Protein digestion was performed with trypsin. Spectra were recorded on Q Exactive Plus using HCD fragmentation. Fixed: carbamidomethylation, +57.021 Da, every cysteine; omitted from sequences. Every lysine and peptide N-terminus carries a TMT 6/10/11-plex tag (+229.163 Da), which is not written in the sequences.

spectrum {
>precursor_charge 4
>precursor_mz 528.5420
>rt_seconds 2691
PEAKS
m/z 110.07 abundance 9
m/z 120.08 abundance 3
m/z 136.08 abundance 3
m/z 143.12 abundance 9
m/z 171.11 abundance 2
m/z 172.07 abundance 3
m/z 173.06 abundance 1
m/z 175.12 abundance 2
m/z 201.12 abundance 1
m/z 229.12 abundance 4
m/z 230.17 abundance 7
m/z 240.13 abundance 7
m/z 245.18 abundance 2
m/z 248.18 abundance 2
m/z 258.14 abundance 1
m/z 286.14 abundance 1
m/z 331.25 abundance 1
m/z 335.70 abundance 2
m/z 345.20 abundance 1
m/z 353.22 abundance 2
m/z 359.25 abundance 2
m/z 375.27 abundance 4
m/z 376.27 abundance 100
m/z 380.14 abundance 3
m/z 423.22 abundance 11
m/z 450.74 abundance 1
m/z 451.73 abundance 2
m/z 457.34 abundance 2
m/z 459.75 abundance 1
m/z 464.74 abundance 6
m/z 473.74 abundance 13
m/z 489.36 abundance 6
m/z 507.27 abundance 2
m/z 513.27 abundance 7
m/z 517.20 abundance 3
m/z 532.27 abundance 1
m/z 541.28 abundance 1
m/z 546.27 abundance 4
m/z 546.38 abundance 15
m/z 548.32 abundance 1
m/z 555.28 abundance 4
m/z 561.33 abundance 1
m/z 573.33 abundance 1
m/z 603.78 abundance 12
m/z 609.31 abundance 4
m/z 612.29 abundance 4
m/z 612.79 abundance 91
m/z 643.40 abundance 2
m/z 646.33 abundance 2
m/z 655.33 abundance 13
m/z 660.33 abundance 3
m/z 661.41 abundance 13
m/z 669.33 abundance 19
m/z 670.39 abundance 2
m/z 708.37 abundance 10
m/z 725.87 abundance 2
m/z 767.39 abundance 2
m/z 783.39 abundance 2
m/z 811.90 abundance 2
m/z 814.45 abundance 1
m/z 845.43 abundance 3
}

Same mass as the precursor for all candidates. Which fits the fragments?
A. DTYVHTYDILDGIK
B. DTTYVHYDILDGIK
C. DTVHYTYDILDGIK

Chosen: A (DTYVHTYDILDGIK). b and y ions matched in the spectrum: 17 for A, 13 for B and 15 for C.

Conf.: 99%
Matched peaks:
376.27,y1
489.36,y2
245.18,y2^2+
546.38,y3
661.41,y4
345.20,b1
609.31,b3
708.37,b4
845.43,b5
423.22,b5^2+
473.74,b6^2+
555.28,b7^2+
612.79,b8^2+
669.33,b9^2+
725.87,b10^2+
783.39,b11^2+
811.90,b12^2+
359.25,y1-17
643.40,y4-18
464.74,b6-18^2+
546.27,b7-18^2+
603.78,b8-18^2+
660.33,b9-18^2+
143.12,internal GI-28
171.11,internal GI
173.06,internal DG
201.12,internal DI-28
229.12,internal DI
286.14,internal LDG
380.14,internal TYD
517.20,internal HTYD
110.07,imm. H
136.08,imm. Y
230.17,tag ion